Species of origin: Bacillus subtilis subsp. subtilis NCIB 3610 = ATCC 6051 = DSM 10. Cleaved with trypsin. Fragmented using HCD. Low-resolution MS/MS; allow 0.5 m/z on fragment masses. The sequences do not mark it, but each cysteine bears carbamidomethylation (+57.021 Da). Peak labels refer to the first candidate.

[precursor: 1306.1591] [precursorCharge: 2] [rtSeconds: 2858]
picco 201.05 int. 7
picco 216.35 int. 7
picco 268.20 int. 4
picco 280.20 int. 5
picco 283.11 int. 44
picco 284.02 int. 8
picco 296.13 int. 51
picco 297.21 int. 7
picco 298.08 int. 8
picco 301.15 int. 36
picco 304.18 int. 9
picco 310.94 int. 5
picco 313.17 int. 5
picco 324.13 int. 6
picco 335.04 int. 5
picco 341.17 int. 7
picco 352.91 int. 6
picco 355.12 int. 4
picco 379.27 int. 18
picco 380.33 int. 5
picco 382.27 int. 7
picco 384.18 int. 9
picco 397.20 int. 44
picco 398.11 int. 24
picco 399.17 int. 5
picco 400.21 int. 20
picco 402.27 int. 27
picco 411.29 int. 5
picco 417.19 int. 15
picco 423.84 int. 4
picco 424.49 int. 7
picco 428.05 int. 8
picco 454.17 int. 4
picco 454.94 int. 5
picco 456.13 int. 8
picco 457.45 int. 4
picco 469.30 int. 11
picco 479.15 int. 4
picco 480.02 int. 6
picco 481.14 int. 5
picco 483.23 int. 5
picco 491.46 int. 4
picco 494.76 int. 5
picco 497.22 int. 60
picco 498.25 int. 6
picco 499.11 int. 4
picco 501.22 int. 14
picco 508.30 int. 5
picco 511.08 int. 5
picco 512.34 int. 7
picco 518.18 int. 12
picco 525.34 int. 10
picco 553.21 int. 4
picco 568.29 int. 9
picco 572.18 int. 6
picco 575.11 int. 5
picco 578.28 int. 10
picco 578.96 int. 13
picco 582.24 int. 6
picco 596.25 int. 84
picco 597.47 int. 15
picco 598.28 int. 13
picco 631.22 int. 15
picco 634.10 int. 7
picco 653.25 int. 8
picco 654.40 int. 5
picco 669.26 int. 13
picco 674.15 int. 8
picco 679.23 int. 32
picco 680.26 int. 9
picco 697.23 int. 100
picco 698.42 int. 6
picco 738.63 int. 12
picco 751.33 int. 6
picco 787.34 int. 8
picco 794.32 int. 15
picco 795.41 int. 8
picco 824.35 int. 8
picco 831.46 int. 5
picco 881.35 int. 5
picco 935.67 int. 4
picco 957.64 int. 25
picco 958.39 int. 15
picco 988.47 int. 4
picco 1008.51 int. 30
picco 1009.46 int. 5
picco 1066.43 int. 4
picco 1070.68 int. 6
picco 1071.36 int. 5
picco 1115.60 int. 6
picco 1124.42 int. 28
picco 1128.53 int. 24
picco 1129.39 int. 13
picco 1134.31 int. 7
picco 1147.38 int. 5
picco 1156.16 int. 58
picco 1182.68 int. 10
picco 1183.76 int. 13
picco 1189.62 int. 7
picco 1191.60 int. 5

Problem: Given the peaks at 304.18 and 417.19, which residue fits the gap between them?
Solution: With a residue mass of 113.08, leucine or isoleucine (L/I) matches the gap of 113.01.

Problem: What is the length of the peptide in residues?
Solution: Its length is 23 residues.

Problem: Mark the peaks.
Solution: y2 at 304.18; y3 at 417.19; y4 at 518.18; y5 at 631.22; y9 at 1128.53; y16^2 at 958.39; y17^2 at 1008.51; y20^2 at 1156.16; b3 at 301.15; b4 at 398.11; b5 at 497.22; b6 at 596.25; b7 at 697.23; b9 at 881.35; b10 at 1009.46; b11 at 1124.42; y3-NH3 at 400.21; y4-NH3 at 501.22; b3-H2O at 283.11; b5-H2O at 479.15; b6-H2O at 578.28; b7-H2O at 679.23; a6 at 568.29; a7 at 669.26; y6 or b8 at 794.32; b5 iso1 at 498.25; b7 iso1 at 698.42; y9 iso1 at 1129.39

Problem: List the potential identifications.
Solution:
  DGKPVVTPSQDM(ox)VLGNYYLTLER, 0.99

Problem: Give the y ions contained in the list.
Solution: y2, y3, y4, y5, y9, y16, y17 and y20.

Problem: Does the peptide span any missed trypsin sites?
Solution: Zero.

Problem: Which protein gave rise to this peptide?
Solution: DNA-directed RNA polymerase subunit beta' (rpoC, P37871), residues 484 to 506.